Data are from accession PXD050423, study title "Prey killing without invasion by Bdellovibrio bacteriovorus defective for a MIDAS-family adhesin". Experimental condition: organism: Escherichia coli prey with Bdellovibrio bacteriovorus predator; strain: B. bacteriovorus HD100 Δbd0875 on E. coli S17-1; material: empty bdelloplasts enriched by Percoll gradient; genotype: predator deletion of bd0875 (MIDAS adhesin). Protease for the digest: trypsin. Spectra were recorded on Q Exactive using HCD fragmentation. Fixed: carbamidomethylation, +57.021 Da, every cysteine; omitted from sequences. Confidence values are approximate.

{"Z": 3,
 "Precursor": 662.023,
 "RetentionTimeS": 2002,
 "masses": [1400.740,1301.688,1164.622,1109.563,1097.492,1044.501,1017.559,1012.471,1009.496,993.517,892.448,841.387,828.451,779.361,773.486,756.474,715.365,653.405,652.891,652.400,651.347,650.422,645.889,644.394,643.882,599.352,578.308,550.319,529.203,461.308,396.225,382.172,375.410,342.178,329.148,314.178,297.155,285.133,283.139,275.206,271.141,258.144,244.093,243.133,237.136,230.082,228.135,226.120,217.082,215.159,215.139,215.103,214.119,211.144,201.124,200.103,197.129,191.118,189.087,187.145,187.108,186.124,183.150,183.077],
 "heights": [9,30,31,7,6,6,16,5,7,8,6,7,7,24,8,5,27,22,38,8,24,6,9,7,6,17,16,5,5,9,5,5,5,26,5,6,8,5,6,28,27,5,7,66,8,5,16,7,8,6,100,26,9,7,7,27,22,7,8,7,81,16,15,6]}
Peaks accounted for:
m/z 275.206: y2 +KK
m/z 461.308: y4 +SV
m/z 773.486: y7 +QLA
m/z 1017.559: y9 +ED
m/z 1164.622: y10 +F
m/z 1301.688: y11 +H
m/z 651.347: y11²⁺
m/z 1400.740: y12 +V
m/z 243.133: b2 +IE
m/z 215.139: a2
m/z 200.103: internal-AGA
m/z 214.119: internal-AAA
m/z 258.144: internal-ASV
m/z 271.141: internal-AGAA
m/z 529.203: internal-HFED
Candidate: IEAGAAAVHFEDQLASVKK (fairly high, 90%)
PTMs: none | Calculated monoisotopic mass: 1983.0425 Da | Share of listed intensity explained: 41% | Bond coverage: 8 of 18 | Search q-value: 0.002 | Precursor neutral mass: 1983.047 Da | Cleavage: one end was not made by the enzyme